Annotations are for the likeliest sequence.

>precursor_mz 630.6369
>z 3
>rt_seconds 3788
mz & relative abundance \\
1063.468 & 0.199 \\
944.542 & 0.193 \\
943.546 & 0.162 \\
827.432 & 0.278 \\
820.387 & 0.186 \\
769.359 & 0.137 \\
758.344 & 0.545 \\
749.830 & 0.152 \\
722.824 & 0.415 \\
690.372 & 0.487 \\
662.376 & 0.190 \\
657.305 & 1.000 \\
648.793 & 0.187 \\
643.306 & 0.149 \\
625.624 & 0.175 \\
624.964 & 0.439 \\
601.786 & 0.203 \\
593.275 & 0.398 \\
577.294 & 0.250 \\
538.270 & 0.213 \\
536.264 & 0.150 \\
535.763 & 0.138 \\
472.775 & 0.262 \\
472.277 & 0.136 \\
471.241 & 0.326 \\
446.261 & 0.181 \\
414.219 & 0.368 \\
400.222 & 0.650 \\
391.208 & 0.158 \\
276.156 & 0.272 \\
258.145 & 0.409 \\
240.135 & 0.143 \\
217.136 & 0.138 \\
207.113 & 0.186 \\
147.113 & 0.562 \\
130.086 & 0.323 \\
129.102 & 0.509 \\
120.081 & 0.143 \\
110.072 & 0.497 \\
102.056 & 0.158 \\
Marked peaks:
mz,ion
102.056,imm. E
110.072,imm. H
120.081,imm. F
129.102,y1-H2O
130.086,y1-NH3
147.113,y1
207.113,a2
258.145,y2-H2O
276.156,y2
391.208,b3
414.219,b6²⁺
446.261,y4
471.241,b7²⁺
535.763,b8²⁺
536.264,b8²⁺ 13C
577.294,b4
593.275,b9²⁺
624.964,prec-NH3³⁺
648.793,b10-NH3²⁺
657.305,b10²⁺
662.376,a5
690.372,b5
722.824,b11²⁺
749.830,b12-NH3²⁺
758.344,b12²⁺
820.387,y7
827.432,b6
1063.468,y9
Plausible peptides:
#1 SFRWLHNEDQMAVEK	99%
Modifications: none; Calculated monoisotopic mass: 1888.8890 Da; Intensity explained: 78%; Bond coverage: 12 of 14; Protein: Transaldolase (TALDO1, P37837); Location: 293-307; Protein's organism: Homo sapiens; Order not shown by the fragments: S1-R3

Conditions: The sample was taken from Homo sapiens. Experimental condition: method: Q Exactive, LC-MS/MS. Proteins were proteolysed with trypsin. Peptides were fragmented with HCD.